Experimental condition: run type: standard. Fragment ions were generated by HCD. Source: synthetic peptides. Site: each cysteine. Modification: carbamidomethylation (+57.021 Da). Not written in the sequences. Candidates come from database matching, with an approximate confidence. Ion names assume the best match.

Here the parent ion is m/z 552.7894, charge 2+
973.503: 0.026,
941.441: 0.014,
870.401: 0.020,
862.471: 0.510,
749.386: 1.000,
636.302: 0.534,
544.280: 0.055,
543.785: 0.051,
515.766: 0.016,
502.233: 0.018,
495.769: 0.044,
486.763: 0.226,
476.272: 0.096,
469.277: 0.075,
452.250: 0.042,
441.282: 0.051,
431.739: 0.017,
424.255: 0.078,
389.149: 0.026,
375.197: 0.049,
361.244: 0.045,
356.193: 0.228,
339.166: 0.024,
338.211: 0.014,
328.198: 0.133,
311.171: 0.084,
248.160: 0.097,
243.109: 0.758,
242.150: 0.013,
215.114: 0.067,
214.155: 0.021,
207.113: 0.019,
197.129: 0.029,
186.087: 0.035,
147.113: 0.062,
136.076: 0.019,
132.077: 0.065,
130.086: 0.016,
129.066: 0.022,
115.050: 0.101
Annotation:
147.113 y1 +K
248.160 y2 +T
361.244 y3 +L
476.272 y4 +D
636.302 y5 +C
749.386 y6 +L
375.197 y6²⁺
862.471 y7 +I
431.739 y7²⁺
495.769 y8²⁺ +Q
115.050 b2 +GG
243.109 b3 +Q
356.193 b4 +I
469.277 b5 +L
130.086 y1-NH3
973.503 y8-NH3
486.763 y8-H2O²⁺
515.766 y9-NH3²⁺
339.166 b4-NH3
452.250 b5-NH3
941.441 b9-NH3
215.114 a3
328.198 a4
441.282 a5
543.785 parent-H2O²⁺
544.280 parent-NH3²⁺
186.087 int(GQ)
214.155 int(QI-CO)
242.150 int(QI)
389.149 int(LCD)
502.233 int(ILCD)
Peptide call: GGQILCDLTK (prob. 99%)
PTMs: only the fixed ones
Elemental formula: C46H81N13O16S
Intensity explained: 93%
Observed mass: 1103.564 Da
Residues the ladder does not order: none